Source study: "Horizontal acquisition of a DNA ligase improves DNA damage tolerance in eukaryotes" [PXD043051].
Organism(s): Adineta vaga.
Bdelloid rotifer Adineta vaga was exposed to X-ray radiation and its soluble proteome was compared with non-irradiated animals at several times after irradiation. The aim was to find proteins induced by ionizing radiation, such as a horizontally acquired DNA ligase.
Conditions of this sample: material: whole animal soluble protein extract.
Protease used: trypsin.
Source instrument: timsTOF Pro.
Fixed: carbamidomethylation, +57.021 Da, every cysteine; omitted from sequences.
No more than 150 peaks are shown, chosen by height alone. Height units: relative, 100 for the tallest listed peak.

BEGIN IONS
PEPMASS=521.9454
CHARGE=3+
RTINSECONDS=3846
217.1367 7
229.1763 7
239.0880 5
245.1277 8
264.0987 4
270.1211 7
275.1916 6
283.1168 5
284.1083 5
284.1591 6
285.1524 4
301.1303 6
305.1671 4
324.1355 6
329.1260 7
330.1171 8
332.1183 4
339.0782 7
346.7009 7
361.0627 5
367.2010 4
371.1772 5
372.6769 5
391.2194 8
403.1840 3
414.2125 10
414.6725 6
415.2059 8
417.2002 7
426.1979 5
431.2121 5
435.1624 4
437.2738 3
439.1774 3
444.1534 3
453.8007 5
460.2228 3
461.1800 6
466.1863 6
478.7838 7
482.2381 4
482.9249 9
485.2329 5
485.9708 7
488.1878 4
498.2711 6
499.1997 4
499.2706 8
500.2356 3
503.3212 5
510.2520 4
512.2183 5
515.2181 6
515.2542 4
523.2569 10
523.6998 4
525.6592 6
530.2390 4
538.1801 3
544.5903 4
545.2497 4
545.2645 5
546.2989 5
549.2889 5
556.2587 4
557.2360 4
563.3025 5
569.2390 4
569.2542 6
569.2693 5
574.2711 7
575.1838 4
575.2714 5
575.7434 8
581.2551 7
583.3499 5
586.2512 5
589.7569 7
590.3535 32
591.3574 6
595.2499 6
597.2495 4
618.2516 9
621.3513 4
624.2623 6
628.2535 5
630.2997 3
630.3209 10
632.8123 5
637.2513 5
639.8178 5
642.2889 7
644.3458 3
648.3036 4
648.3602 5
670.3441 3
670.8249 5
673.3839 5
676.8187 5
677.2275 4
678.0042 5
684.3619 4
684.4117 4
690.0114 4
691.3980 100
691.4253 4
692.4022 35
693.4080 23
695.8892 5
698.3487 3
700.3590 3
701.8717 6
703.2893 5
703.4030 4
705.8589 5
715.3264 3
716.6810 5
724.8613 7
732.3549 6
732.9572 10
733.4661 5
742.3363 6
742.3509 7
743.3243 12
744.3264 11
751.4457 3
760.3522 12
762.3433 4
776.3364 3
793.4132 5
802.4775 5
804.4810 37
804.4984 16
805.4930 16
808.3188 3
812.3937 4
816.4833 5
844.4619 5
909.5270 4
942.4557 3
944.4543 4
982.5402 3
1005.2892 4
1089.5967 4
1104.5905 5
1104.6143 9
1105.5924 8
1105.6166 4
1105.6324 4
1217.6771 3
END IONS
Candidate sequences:
#1 TNMINWITSEVKK	0.99
PTMs: none | Share of listed intensity explained: 36% | Bonds covered: 7 of 12
Explained peaks: 329.1260 b3-H2O; 330.1171 b3-NH3; 414.2125 int INW; 417.2002 int TSEV; 460.2228 b4; 503.3212 y4; 556.2587 b5-H2O; 557.2360 b5-NH3; 574.2711 b5; 575.2714 b5 M+1; 590.3535 y5; 591.3574 y5 M+1; 673.3839 y6-H2O; 691.3980 y6; 692.4022 y6 M+1; 693.4080 y6 M+2; 700.3590 b12-H2O^2+; 732.3549 a6; 742.3363 b6-H2O; 743.3243 b6-NH3; 744.3264 b6-NH3 M+1; 760.3522 b6; 804.4810 y7; 1104.6143 y9; 1105.6166 y9 M+1; 1217.6771 y10